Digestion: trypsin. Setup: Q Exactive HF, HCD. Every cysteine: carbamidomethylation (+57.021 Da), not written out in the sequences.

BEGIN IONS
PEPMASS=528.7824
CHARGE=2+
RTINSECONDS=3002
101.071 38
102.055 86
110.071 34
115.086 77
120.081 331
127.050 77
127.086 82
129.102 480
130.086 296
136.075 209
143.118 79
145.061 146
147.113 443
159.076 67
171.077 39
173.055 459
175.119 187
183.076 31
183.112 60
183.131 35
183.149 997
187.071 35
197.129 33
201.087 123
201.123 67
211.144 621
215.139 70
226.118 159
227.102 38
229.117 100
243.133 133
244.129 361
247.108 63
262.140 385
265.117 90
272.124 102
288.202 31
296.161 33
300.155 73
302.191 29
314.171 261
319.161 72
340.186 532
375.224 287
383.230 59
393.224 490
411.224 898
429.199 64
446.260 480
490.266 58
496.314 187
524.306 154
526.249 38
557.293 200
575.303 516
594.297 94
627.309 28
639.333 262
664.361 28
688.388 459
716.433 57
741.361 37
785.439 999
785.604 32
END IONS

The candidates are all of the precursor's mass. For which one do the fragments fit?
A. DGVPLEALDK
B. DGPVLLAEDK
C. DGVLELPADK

A
Matched fragment ions of the b and y series: 10 for A, 5 for B and 6 for C.

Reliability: firm, 99%
Annotation:
785.44  y7
183.15  internal PL-CO
411.22  internal PLEA
211.14  internal PL
340.19  internal PLE
575.30  y5
393.22  y7++
446.26  y4
129.10  y1-H2O
173.06  b2
688.39  y6
147.11  y1
262.14  y2
244.13  a3
130.09  y1-NH3
375.22  y3
639.33  internal PLEALD
314.17  internal LEA
557.29  y5-H2O
524.31  internal PLEAL
145.06  a2
243.13  internal LE
201.09  internal EA
272.12  b3
229.12  internal LD
102.06  E immonium
300.16  internal ALD
215.14  internal LE-CO
201.12  internal LD-CO
429.20  internal EALD
296.16  internal LEA-H2O
197.13  internal VP
183.08  internal EA-H2O